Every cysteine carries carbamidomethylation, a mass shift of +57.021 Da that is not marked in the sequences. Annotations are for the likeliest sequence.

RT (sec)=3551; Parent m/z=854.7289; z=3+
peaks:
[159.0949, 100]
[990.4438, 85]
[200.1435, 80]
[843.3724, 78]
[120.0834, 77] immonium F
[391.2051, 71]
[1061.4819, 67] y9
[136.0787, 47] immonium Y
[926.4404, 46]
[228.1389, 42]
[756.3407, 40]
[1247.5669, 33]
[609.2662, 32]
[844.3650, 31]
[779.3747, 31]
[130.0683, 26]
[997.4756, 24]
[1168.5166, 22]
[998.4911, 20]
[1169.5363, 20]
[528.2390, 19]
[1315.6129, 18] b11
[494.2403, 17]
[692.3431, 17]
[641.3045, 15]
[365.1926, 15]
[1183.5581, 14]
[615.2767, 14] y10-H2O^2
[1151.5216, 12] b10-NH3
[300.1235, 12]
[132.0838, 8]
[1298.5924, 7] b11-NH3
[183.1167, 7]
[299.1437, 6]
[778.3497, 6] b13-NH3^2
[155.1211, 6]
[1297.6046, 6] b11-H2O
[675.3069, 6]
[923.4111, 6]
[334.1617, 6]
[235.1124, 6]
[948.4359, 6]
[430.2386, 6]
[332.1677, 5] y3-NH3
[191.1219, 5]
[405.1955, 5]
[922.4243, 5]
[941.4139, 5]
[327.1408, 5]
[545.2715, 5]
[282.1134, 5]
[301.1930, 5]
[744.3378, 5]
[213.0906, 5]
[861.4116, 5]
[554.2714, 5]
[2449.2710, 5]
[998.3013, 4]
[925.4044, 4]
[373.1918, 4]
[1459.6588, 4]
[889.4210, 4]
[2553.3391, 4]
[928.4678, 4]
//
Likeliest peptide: (carb)-HKTLSVSQDEFWAFSYDEMAK
Certainty: uncertain, 55%
Close rivals: another sequence or form, uncertain, 45%
Measured neutral mass: 2561.165 Da

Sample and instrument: The sample was prepared from Homo sapiens. The digesting enzyme was trypsin. MS2 fragmentation method: HCD.